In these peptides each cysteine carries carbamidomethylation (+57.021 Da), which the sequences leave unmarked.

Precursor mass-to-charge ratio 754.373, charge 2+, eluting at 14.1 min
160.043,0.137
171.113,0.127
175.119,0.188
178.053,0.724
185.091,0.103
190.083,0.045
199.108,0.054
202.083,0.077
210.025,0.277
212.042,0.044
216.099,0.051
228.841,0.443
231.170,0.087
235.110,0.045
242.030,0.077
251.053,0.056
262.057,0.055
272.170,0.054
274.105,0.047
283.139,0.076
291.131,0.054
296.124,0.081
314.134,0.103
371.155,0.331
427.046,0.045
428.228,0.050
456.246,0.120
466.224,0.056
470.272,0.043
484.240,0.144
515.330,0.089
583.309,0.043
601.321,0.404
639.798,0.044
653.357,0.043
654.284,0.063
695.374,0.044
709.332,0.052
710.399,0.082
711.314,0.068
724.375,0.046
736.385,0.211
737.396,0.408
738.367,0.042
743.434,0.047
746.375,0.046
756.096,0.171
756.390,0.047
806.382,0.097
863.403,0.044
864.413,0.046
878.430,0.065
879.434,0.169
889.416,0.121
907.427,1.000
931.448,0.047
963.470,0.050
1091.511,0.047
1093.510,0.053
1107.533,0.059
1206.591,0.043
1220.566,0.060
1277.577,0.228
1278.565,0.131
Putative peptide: TPSGSHSGPVPSQ[+0.9840]GLV 90%
PTMs: deamidation on Q13 | Formula: C64H102N18O24 | Monoisotopic mass: 1506.7314 Da | Matched intensity: 39% | Taxon: Homo sapiens | Precursor neutral mass: 1506.731 Da | Order not shown by the fragments: T1-P2, S3-S7, G8-V10, P11-S12, L15-V16
Annotated peaks: 171.113 a(2), 199.108 b(2), 231.170 y(2), 274.105 internal SQ[+0.9840]G, 296.124 internal PSQ[+0.9840]-H2O, 314.134 internal PSQ[+0.9840], 371.155 internal PSQ[+0.9840]G, 484.240 internal PSQ[+0.9840]GL, 583.309 y(6)-H2O, 601.321 y(6), 654.284 b(7), 879.434 a(10), 889.416 b(10)-H2O, 907.427 b(10), 1091.511 b(12), 1220.566 b(13), 1277.577 b(14)

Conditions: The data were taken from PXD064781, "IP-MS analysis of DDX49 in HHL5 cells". This one is from Homo sapiens. Flag-DDX49 overexpressing HHL5 cells treated with OA/PA 24 h; lysis, anti-Flag magnetic bead immunoprecipitation, SDS-PAGE, gel lane excision and in-gel digestion; reverse-phase nanoLC-MS/MS on Orbitrap Exploris 480. Conditions of this sample: strain: HHL5; material: hepatocyte cell line cells; treatment: oleic acid/palmitic acid; time: 24 h; extract: anti-Flag immunoprecipitation, SDS-PAGE lane. Digestion was done with trypsin. The peptide ions were fragmented by HCD; the mass spectrometer was Orbitrap Exploris 480.